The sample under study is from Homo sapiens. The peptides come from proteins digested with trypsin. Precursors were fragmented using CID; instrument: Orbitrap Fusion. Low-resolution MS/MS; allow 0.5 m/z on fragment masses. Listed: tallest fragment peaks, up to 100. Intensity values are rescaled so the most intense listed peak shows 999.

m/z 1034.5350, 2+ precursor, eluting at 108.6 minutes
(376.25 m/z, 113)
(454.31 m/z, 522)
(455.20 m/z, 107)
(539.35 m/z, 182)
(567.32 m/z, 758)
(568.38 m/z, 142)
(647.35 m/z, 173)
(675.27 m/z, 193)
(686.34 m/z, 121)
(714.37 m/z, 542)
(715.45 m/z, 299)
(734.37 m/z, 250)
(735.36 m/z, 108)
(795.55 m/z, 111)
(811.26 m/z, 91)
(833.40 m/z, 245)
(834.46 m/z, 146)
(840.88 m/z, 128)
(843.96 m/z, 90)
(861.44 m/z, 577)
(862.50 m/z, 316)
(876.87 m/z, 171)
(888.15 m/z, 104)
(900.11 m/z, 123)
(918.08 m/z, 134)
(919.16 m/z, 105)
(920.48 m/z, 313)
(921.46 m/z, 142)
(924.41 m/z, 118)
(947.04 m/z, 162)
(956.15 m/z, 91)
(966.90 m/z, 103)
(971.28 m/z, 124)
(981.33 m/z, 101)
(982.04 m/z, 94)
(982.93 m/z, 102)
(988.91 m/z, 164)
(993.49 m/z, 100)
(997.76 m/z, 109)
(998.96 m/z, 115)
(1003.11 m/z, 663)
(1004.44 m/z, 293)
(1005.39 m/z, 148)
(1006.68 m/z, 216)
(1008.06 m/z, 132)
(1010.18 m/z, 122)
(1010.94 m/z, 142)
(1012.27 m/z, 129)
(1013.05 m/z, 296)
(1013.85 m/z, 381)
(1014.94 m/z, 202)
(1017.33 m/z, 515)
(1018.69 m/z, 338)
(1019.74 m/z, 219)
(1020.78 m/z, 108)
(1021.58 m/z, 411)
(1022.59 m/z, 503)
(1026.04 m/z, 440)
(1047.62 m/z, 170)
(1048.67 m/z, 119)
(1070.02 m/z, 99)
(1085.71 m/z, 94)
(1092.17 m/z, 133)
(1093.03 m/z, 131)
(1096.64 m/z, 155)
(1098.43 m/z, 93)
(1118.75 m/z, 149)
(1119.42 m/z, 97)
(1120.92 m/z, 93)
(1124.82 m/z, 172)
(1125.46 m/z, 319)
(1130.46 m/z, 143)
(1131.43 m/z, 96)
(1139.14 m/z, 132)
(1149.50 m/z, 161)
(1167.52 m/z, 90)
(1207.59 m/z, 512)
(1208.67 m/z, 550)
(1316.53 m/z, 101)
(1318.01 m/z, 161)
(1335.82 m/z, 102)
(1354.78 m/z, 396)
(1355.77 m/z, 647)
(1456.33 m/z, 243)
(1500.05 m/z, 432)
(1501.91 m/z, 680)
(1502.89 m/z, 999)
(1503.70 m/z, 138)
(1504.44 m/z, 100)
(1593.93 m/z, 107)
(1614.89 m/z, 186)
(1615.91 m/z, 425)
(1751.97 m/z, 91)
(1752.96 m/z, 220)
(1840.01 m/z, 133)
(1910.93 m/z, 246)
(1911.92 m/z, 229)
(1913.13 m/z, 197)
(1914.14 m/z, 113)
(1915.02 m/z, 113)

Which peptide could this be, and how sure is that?
(tmt)-SHIFFWTWSGNSLTR (99%)

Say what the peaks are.
454.31: b2+, 455.20: b2+ isotope, 539.35: a3+, 567.32: b3+, 568.38: b3+ isotope, 647.35: y6+, 686.34: a4+, 714.37: b4+, 715.45: b4+ isotope, 734.37: y7+, 735.36: y7+ isotope, 833.40: a5+, 861.44: b5+, 862.50: b5+ isotope, 920.48: y8+, 921.46: y8+ isotope, 1021.58: y9+, 1047.62: b6+, 1048.67: b6+ isotope, 1207.59: y10+, 1354.78: y11+, 1501.91: y12+, 1614.89: y13+, 1751.97: y14+